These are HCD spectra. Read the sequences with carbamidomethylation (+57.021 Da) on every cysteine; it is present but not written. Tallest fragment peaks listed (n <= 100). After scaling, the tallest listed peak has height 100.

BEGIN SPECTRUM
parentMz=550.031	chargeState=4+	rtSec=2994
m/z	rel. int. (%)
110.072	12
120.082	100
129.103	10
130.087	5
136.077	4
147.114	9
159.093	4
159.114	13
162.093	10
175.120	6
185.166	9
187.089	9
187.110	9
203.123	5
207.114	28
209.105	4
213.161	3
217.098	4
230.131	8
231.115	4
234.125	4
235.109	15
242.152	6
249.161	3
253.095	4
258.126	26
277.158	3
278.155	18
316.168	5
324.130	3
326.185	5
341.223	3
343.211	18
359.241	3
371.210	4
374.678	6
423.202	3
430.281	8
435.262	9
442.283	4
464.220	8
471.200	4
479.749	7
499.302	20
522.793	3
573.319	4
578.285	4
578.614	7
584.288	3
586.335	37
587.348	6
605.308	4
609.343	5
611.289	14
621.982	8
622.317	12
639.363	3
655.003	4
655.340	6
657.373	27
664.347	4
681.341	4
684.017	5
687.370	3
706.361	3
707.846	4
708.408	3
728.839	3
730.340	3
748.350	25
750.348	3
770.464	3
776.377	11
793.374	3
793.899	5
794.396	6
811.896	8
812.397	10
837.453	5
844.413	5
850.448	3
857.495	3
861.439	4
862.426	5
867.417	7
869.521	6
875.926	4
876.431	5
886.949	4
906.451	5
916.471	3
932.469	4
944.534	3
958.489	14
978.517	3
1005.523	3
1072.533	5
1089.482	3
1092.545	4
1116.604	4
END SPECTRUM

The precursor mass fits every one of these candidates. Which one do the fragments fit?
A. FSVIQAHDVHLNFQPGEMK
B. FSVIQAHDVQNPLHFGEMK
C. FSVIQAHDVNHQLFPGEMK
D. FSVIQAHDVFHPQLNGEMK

Option: B; peptide: FSVIQAHDVQNPLHFGEMK.

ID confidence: 99%
Annotation:
ion	m/z
immonium H	110.072
immonium F	120.082
y1-H2O+	129.103
y1-NH3+	130.087
y1+	147.114
internal SV-CO	159.114
internal VI-CO	185.166
internal SV	187.110
a2+	207.114
internal AH	209.105
internal VI	213.161
b2-H2O+	217.098
b2+	235.109
internal IQ	242.152
internal HD	253.095
y2+	278.155
b3-H2O+	316.168
internal AHD	324.130
internal VIQ	341.223
y6++	374.678
internal AHDV	423.202
y4+	464.220
internal HFGE	471.200
y8++	479.749
y15+++	584.288
y5+	611.289
y16+++	621.982
y16+++ M+1	622.317
y17+++	655.003
y17+++ M+1	655.340
internal PLHFGE	681.341
y18+++	684.017
y12++	707.846
y6-H2O+	730.340
y6+	748.350
y13++	776.377
y14++	811.896
y14++ M+1	812.397
y7-NH3+	844.413
y7+	861.439
y15-NH3++	867.417
y15++	875.926
y15++ M+1	876.431
b16-H2O++	886.949
y16++	932.469
y8+	958.489
y9+	1072.533